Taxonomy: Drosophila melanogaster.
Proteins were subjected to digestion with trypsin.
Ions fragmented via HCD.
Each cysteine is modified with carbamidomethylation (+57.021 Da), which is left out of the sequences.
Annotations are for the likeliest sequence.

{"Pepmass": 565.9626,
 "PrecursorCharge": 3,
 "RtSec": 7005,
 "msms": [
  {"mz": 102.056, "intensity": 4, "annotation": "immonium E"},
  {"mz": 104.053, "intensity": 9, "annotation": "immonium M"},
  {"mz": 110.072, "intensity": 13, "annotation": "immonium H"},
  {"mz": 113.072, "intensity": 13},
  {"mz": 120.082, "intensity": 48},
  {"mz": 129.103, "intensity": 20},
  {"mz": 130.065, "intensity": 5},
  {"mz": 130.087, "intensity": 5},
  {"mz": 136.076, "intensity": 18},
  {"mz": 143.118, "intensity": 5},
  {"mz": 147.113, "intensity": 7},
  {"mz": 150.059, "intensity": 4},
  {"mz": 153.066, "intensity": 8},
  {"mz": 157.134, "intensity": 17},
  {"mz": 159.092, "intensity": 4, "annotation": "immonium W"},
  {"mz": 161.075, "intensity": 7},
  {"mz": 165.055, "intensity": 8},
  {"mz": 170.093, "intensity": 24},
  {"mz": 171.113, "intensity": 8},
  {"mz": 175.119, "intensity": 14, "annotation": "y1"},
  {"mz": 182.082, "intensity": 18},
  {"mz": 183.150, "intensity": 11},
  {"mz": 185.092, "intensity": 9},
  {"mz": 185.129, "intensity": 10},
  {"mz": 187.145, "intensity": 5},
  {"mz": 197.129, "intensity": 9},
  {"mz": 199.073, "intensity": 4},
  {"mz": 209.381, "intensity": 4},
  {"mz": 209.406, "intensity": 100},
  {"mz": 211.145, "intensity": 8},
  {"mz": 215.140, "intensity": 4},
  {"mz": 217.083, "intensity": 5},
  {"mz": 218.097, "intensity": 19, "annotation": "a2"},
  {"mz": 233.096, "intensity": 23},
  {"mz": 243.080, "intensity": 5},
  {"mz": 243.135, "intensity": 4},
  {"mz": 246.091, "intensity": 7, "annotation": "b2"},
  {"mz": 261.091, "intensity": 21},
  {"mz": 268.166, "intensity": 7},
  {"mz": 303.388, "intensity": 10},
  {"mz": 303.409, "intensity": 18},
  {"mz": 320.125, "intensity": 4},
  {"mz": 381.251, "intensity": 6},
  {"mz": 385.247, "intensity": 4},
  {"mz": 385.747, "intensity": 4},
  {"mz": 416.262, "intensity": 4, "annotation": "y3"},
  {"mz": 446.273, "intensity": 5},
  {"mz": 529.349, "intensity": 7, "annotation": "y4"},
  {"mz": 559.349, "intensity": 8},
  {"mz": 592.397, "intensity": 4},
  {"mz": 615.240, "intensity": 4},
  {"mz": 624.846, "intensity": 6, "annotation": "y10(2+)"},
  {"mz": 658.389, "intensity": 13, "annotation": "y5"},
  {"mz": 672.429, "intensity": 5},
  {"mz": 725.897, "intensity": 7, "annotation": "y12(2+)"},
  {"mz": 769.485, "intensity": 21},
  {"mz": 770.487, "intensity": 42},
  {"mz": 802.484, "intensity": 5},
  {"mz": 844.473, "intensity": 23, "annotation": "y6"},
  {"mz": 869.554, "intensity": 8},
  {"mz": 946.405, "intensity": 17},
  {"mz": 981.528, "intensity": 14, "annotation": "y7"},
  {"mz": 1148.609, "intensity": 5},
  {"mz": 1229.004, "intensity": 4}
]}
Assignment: NMTTGPLHWELLQR, probability 0.99
PTMs: none
Calculated mass: 1694.8563 Da
Explained intensity: 19%
Source protein: omega-amidase (Dmel\CG8132, Q9VHE4)
Protein's organism: Drosophila melanogaster
Observed mass: 1694.866 Da
Order not shown by the fragments: N1-M2, G5-L7, L12-Q13